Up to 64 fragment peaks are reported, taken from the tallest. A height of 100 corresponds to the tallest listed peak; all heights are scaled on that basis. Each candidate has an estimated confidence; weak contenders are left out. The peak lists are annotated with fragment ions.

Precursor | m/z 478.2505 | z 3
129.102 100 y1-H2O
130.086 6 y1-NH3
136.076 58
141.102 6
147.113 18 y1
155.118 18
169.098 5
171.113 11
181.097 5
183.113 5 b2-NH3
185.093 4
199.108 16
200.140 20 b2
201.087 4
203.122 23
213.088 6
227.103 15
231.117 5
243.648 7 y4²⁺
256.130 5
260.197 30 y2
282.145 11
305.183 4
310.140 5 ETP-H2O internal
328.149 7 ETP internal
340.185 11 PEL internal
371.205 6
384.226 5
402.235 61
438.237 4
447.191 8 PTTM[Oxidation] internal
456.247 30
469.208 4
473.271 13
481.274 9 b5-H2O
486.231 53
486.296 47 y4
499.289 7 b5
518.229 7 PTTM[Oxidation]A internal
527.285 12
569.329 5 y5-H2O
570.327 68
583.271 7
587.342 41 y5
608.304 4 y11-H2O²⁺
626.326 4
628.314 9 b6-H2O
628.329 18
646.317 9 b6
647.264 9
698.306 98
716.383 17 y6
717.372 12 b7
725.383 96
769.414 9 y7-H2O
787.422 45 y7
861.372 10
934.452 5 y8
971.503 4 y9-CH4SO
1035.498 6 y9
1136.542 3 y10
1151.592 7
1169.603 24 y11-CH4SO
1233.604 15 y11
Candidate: AKPTTM[Oxidation]AETPELK (confidence 0.99)
PTMs: oxidation on M6
Theoretical neutral mass: 1431.7279 Da
Precursor mass error: +1.2 ppm
Share of listed intensity explained: 41%
Protein's organism: Trichoplusia ni
Neutral mass: 1431.730 Da
Order not shown by the fragments: A1-K2, P10-E11

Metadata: Organisms in this study: Spodoptera frugiperda and Trichoplusia ni. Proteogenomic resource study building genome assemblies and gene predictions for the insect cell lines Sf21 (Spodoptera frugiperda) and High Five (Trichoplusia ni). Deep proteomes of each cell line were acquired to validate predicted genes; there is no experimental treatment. Sample details: strain: High Five; material: cells; extract: tryptic peptides, high pH reversed-phase prefractionated; method: MaxQuant Andromeda peak list, HCD FTMS. Enzymatic digestion was performed using trypsin. Peaks come from MaxQuant's processed lists, in which most multiply charged fragments are given as 1+.